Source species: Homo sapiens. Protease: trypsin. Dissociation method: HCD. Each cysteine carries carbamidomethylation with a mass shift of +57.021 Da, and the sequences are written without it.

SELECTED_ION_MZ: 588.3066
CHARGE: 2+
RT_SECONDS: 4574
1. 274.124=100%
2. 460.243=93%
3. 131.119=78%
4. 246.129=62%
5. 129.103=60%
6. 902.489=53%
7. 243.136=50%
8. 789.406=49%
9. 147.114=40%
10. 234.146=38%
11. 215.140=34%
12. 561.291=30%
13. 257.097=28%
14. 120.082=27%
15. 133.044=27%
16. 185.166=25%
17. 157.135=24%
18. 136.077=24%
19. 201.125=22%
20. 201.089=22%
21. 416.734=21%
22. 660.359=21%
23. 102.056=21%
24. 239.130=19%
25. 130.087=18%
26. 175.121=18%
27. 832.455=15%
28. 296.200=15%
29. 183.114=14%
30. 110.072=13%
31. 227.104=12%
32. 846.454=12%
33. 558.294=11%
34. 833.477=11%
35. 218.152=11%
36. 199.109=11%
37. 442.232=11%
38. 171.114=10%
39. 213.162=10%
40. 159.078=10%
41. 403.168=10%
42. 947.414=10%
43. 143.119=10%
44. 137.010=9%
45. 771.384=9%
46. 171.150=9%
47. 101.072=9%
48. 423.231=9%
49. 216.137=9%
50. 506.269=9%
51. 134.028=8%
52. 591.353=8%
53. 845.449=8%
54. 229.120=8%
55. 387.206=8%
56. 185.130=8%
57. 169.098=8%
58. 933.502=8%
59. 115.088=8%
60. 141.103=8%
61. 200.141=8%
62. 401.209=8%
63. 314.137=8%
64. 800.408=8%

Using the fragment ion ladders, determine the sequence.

The precursor appears at m/z 588.3066 with charge 2+; its neutral mass is 1174.599 Da.

From the C-terminus, the y series, with water plus one proton (19.018) as its origin:
y1 147.114: +128.096 = K
y2 234.146: +87.032 = S
y4 460.243: +226.097 = a gap that could be E + P
y5 561.291: +101.048 = T
y6 660.359: +99.068 = V
y7 789.406: +129.047 = E
y8 902.489: +113.083 = L/I
What is left from the last y ion to MH+: 273.12 = a gap that could be C(+57.02) + L/I, or S + W

b ladder as read from the N-terminus, with a proton (1.007) as the base:
b2 274.124: +273.117 = a gap that could be C(+57.02) + L/I, or S + W
b3 387.206: +113.082 = L/I

Sequence with mass gaps: (273.117 Da)LEVT(226.097 Da)SK. I and L are not distinguished.

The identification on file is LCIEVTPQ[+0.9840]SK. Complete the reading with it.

Gap 273.117 -> LC[+57.0215] (273.115)
Gap 226.097 -> PQ[+0.9840] (226.095)
The whole peptide comes to 1174.590 Da, against 1174.599 measured.

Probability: 99%
Identified fragments: 102.056 imm. E; 129.103 y1-H2O; 130.087 y1-NH3; 133.044 imm. C(cam); 147.114 y1; 216.137 y2-H2O; 234.146 y2; 246.129 a2; 274.124 b2; 314.137 int. PQ[+0.9840]S; 387.206 b3; 403.168 int. CIE; 442.232 y4-H2O; 460.243 y4; 561.291 y5; 660.359 y6; 789.406 y7; 902.489 y8